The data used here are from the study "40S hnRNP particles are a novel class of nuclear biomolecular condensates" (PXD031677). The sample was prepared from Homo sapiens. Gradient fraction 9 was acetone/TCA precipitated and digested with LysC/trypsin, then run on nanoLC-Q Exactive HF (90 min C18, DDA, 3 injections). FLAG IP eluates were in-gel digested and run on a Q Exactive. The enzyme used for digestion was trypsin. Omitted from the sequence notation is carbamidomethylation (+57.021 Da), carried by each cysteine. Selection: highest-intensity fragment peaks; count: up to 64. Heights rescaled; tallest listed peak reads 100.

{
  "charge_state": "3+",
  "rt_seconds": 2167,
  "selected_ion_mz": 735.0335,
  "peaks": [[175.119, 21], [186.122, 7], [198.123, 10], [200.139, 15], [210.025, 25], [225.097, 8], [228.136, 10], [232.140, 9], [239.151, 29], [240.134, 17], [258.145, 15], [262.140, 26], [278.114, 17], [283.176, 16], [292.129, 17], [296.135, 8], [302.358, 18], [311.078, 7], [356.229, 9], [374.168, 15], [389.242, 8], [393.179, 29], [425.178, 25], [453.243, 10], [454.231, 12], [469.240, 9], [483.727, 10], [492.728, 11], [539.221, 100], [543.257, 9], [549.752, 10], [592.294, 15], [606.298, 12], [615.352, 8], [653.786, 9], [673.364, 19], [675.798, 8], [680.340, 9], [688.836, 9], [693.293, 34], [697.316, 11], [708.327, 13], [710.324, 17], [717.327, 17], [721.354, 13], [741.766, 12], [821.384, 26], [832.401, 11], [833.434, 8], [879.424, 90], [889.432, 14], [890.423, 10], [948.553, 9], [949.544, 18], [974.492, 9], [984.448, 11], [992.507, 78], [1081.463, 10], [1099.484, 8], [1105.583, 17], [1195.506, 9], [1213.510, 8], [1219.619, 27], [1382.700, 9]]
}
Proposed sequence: H[Oxidation]AAENPGKYNILGTNTIMDK (75%)
Precursor neutral mass: 2202.079 Da
Marked peaks:
- internal GK, 186.122
- internal NI-CO, 200.139
- b2, 225.097
- internal NI, 228.136
- y2, 262.140
- internal YN, 278.114
- internal PGK, 283.176
- b3, 296.135
- internal GTNT, 374.168
- y3, 393.179
- b4, 425.178
- b9-H2O²⁺, 483.727
- b9²⁺, 492.728
- b5, 539.221
- b10²⁺, 549.752
- b11²⁺, 606.298
- internal PGKYNI, 673.364
- b7, 693.293
- y6, 721.354
- b8, 821.384
- y8, 879.424
- y9-H2O, 974.492
- b9, 984.448
- y9, 992.507
- b10-NH3, 1081.463
- y10, 1105.583
- y11, 1219.619
- y12, 1382.700